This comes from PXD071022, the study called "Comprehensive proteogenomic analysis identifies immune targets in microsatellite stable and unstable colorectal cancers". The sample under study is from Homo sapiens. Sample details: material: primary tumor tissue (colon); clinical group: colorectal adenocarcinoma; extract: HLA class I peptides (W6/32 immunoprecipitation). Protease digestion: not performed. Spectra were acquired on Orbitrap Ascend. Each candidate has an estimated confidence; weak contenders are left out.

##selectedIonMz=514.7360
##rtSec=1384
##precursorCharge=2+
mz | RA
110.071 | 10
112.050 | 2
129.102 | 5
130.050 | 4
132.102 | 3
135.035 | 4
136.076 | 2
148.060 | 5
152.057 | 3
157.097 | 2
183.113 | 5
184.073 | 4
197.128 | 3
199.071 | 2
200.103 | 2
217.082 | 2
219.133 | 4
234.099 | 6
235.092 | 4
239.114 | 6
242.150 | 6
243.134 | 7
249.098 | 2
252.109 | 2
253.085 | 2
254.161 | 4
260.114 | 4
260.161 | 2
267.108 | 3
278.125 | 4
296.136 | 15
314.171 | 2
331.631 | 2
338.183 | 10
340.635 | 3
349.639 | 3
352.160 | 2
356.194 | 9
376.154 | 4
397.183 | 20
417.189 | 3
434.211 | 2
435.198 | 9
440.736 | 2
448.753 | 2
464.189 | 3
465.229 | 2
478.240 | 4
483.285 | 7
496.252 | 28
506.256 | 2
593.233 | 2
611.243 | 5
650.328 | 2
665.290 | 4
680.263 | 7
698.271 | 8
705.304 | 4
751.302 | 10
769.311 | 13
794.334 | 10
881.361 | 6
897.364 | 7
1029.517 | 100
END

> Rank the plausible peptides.
EHSQESAQL (prob. 0.99)

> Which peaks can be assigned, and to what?
110.071 (imm. H), 132.102 (y1), 239.114 (a2), 242.150 (y2-H2O), 243.134 (y2-NH3), 249.098 (b2-H2O), 260.161 (y2), 267.108 (b2), 314.171 (y3-NH3), 340.635 (b6-H2O(2+)), 349.639 (b6(2+)), 376.154 (b7-H2O(2+)), 464.189 (b4-H2O), 593.233 (b5-H2O), 611.243 (b5), 680.263 (b6-H2O), 698.271 (b6), 751.302 (b7-H2O), 769.311 (b7), 897.364 (b8)